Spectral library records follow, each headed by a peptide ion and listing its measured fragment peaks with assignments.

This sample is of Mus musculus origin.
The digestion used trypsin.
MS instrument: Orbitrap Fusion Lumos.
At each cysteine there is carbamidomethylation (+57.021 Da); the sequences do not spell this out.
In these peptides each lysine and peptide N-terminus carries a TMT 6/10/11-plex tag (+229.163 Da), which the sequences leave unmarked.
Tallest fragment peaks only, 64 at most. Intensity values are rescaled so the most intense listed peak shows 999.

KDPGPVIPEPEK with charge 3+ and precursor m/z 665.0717
* 169.13: 33 (int(PV-CO))
* 175.12: 34
* 197.13: 31 (int(PV))
* 199.11: 136 (int(PE-CO))
* 224.11: 61
* 227.10: 111 (int(PE))
* 230.17: 313 (whole tag)
* 280.22: 36
* 301.21: 29
* 301.69: 125 (y3++)
* 315.26: 27
* 315.74: 138
* 323.21: 51
* 343.26: 53
* 351.20: 54 (int(PGPV))
* 351.23: 50
* 351.73: 999 (b2++)
* 376.28: 305 (y1+)
* 414.77: 59
* 416.26: 91
* 428.77: 307 (b4++)
* 445.24: 85
* 445.74: 117
* 449.23: 27
* 453.75: 94
* 454.26: 201
* 458.28: 418
* 459.74: 39
* 463.30: 63
* 467.75: 76
* 468.25: 162
* 477.22: 30
* 477.30: 393 (b5++)
* 503.79: 31
* 505.32: 95 (y2+)
* 512.33: 35
* 512.83: 724
* 526.33: 36
* 526.83: 493 (b6++)
* 544.33: 34
* 545.33: 50
* 547.34: 34
* 548.34: 43
* 569.37: 79
* 583.37: 120 (b7++)
* 587.43: 66 (b1+)
* 602.37: 905 (y3+)
* 683.39: 127
* 702.46: 326 (b2+)
* 713.40: 61 (y4-H2O+)
* 731.42: 88 (y4+)
* 769.44: 60
* 770.45: 64
* 772.48: 28
* 797.44: 333
* 798.44: 456
* 828.47: 542 (y5+)
* 856.53: 72 (b4+)
* 913.52: 31
* 941.55: 46 (y6+)
* 1024.66: 135 (a6+)
* 1052.65: 114 (b6+)
* 1137.74: 35 (a7+)
* 1165.74: 42 (b7+)
Estimated confidence: 99%

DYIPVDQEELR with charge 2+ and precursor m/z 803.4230
* 136.08: 67 (immonium Y)
* 149.06: 28
* 156.11: 65
* 158.09: 153 (y1-NH3+)
* 169.13: 105 (int(PV-CO))
* 175.12: 518 (y1+)
* 176.16: 43
* 188.16: 52
* 197.13: 100 (int(PV))
* 215.14: 32
* 230.17: 283 (whole tag)
* 241.08: 53 (int(EE-H2O))
* 244.09: 98 (int(DQ))
* 247.20: 35
* 248.18: 54
* 259.09: 30 (int(EE))
* 271.18: 84 (y2-NH3+)
* 273.21: 177
* 288.20: 483 (y2+)
* 312.16: 219 (int(PVD))
* 329.18: 81
* 344.19: 30
* 345.20: 951 (b1+)
* 356.11: 36
* 359.70: 34
* 369.14: 38 (int(QEE-H2O))
* 370.13: 52
* 373.14: 83 (int(DQE))
* 387.15: 55 (int(QEE))
* 400.22: 34 (y3-NH3+)
* 417.25: 147 (y3+)
* 440.21: 95 (int(PVDQ))
* 480.27: 509 (a2+)
* 485.15: 27
* 502.18: 44 (int(DQEE))
* 507.28: 37
* 508.26: 999 (b2+)
* 541.26: 30
* 546.29: 33 (y4+)
* 551.25: 28
* 569.26: 113 (int(PVDQE))
* 593.35: 287 (a3+)
* 621.35: 783 (b3+)
* 656.34: 140 (y5-H2O+)
* 657.32: 84 (y5-NH3+)
* 674.35: 573 (y5+)
* 698.30: 123 (int(PVDQEE))
* 718.40: 54 (b4+)
* 772.35: 29 (y6-NH3+)
* 789.37: 68 (y6+)
* 811.38: 39
* 817.47: 114 (b5+)
* 888.44: 35 (y7+)
* 932.49: 182 (b6+)
* 968.47: 68 (y8-NH3+)
* 985.49: 540 (y8+)
* 1060.55: 30 (b7+)
* 1098.58: 77 (y9+)
* 1189.59: 28 (b8+)
* 1261.64: 212 (y10+)
* 1376.67: 41
* 1447.71: 51
* 1448.71: 150
* 1451.72: 108
Estimated confidence: 99%

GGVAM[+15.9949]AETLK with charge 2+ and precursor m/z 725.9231
* 158.09: 47
* 159.09: 108
* 175.12: 189
* 176.16: 82
* 186.15: 49
* 188.16: 107
* 209.17: 62
* 229.17: 46
* 230.17: 999 (whole tag)
* 237.16: 50
* 248.18: 474
* 273.21: 46
* 284.12: 94
* 287.19: 80 (b1+)
* 316.22: 61 (a2+)
* 344.21: 237 (b2+)
* 349.24: 61
* 374.22: 72
* 376.28: 489 (y1+)
* 377.24: 56
* 415.29: 548 (a3+)
* 443.28: 209 (b3+)
* 486.32: 51 (a4+)
* 489.36: 189 (y2+)
* 491.28: 69
* 514.32: 200 (b4+)
* 590.41: 137 (y3+)
* 592.33: 49
* 597.36: 121 (b5-CH4SO+)
* 620.32: 141
* 628.42: 63
* 650.90: 40
* 651.41: 42
* 665.04: 70
* 665.37: 47
* 668.39: 76 (b6-CH4SO+)
* 677.32: 54
* 684.92: 41
* 693.42: 47
* 693.92: 920 (prec-CH4SO++)
* 718.41: 56
* 719.45: 76 (y4+)
* 748.38: 223
* 750.74: 49
* 751.07: 40
* 764.35: 55
* 769.44: 49
* 788.47: 40
* 790.49: 136 (y5+)
* 797.44: 127 (b7-CH4SO+)
* 832.41: 54
* 873.52: 118 (y6-CH4SO+)
* 898.48: 98 (b8-CH4SO+)
* 934.47: 50
* 944.56: 102 (y7-CH4SO+)
* 1011.57: 60 (b9-CH4SO+)
* 1157.67: 61
* 1228.71: 111
* 1229.71: 263
* 1277.57: 46
* 1293.60: 57
* 1293.70: 45
* 1294.59: 89
* 1297.60: 61
Estimated confidence: 99%